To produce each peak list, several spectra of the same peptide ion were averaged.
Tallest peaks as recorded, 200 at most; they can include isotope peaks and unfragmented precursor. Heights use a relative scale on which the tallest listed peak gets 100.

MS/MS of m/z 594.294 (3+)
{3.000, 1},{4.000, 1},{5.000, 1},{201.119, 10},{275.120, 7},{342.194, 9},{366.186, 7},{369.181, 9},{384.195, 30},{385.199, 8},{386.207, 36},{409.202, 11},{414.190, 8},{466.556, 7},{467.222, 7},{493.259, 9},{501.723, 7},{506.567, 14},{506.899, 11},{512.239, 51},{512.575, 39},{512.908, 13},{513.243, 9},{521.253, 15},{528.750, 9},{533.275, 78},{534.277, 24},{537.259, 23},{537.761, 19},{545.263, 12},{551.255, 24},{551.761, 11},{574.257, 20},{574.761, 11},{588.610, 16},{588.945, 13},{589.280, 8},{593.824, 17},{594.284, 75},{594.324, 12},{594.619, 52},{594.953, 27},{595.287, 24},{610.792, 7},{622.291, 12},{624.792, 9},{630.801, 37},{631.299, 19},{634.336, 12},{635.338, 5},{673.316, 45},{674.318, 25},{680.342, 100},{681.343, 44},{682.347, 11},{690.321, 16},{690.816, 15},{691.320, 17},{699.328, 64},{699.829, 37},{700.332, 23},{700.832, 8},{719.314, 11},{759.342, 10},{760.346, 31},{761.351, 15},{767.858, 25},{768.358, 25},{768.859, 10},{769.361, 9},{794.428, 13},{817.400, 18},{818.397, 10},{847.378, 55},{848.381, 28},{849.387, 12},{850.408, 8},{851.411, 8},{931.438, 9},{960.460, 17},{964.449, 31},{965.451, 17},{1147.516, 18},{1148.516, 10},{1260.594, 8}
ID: FVHHLSENHFFPNR - 0.99
PTMs: none
Formula: C83H113N25O20
Monoisotopic mass: 1779.8594 Da
Protein match: Bifunctional aspartokinase/homoserine dehydrogenase 1, chloroplastic (AKHSDH1, P49079)
Location: 634-647
Species: Zea mays
Marked peaks: 386.207 (y3), 533.275 (y4), 680.342 (y5), 817.400 (y6), 409.202 (y6++), 931.438 (y7), 1147.516 (y9), 574.257 (y9++), 1260.594 (y10), 630.801 (y10++), 699.328 (y11++), 466.556 (y11+++), 767.858 (y12++), 512.239 (y12+++), 545.263 (y13+++), 384.195 (b3), 521.253 (b4), 634.336 (b5), 850.408 (b7), 964.449 (b8), 551.255 (b9++), 624.792 (b10++), 369.181 (y3-NH3), 622.291 (y10-NH3++), 690.321 (y11-H2O++), 759.342 (y12-NH3++), 366.186 (b3-H2O), 493.259 (a4), 588.610 (parent-NH3+++), 594.284 (parent+++), 201.119 (internal-LS), 275.120 (internal-HH), 467.222 (internal-HLSE), 385.199 (b3 iso1), 512.575 (y12+++ iso1), 512.908 (y12+++ iso2), 513.243 (y12+++ iso3), 534.277 (y4 iso1), 551.761 (b9++ iso1), 574.761 (y9++ iso1), 588.945 (parent-NH3+++ iso1), 589.280 (parent-NH3+++ iso2), 594.619 (parent+++ iso1), 594.953 (parent+++ iso2), 595.287 (parent+++ iso3), 631.299 (y10++ iso1), 635.338 (b5 iso1), 681.343 (y5 iso1), 682.347 (y5 iso2), 690.816 (y11-H2O++ iso1), 691.320 (y11-H2O++ iso2), 699.829 (y11++ iso1), 700.332 (y11++ iso2), 700.832 (y11++ iso3), 768.358 (y12++ iso1), 768.859 (y12++ iso2), 769.361 (y12++ iso3), 818.397 (y6 iso1), 851.411 (b7 iso1), 965.451 (b8 iso1), 1148.516 (y9 iso1)

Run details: Derived from Zea mays. Fragmented by CID.